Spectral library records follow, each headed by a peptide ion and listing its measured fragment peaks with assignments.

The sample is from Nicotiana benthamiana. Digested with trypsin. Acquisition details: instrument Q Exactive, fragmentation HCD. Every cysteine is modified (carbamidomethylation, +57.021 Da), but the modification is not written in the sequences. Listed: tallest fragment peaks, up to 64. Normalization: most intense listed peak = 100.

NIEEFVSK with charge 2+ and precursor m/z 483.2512
155.118	20	?
157.097	17	?
159.076	9	?
173.128	12	?
175.119	19	?
183.113	25	?
185.164	20	?
197.128	10	?
200.139	100	a2
201.123	35	?
211.107	7	b2-17
213.159	6	?
215.139	31	?
216.134	9	y2-18
225.098	6	?
228.134	14	b2
229.118	9	?
233.091	13	?
233.164	9	?
234.145	38	y2
243.133	11	?
247.107	22	?
250.118	8	?
258.144	8	?
259.091	15	?
261.086	6	?
265.117	11	?
278.113	10	?
294.180	6	?
299.138	8	?
323.123	6	?
333.211	14	y3
362.203	7	?
381.214	6	?
388.151	9	internal-EEF-18
406.158	20	internal-EEF
416.215	9	?
431.221	10	?
440.235	7	?
466.217	11	?
480.283	14	y4
495.758	9	?
496.256	9	?
509.273	6	?
591.312	6	y5-18
599.242	6	?
609.325	22	y5
645.324	16	?
692.360	10	?
697.349	32	?
720.355	25	y6-18
726.312	5	?
738.365	82	y6
752.379	7	?
783.409	7	?
792.429	7	?
795.329	9	?
808.385	26	?
810.432	25	?
851.440	7	y7
861.430	14	?
880.462	42	?
905.466	7	?
906.471	11	?
How sure: almost certain